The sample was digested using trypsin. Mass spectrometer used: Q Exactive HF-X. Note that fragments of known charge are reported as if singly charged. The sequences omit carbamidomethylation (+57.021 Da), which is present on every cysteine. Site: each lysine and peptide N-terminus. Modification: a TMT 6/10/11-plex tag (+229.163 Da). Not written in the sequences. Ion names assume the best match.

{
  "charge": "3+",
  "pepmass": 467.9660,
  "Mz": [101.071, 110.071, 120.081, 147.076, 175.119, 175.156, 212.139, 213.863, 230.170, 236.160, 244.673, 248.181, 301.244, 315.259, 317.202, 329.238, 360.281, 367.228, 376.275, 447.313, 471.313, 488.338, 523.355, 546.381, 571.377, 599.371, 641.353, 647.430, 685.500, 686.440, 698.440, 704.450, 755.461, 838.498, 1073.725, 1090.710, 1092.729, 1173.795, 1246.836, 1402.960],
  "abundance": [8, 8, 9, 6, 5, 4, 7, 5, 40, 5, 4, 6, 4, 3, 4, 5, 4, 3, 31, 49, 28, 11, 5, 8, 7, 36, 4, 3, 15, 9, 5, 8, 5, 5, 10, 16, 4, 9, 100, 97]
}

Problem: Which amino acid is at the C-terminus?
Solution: Lysine (K)

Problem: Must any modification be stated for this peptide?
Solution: No.

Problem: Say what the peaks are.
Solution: y(1) +K at 376.275 | y(2) +A at 447.313 | y(3) +V at 546.381 | y(4) +T at 647.430 | y(5) +G at 704.450 | b(2) +LQ at 471.313 | b(3) +Q at 599.371 | b(4) +V at 698.440 | b(5) +G at 755.461 | y(5)-H2O at 686.440 | b(6)-H2O at 838.498 | a(1) at 315.259 | a(3) at 571.377 | Q immonium at 101.071 | cleaved tag at 230.170

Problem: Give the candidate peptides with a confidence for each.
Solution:
* LQQVGTVAK (prob. 99%)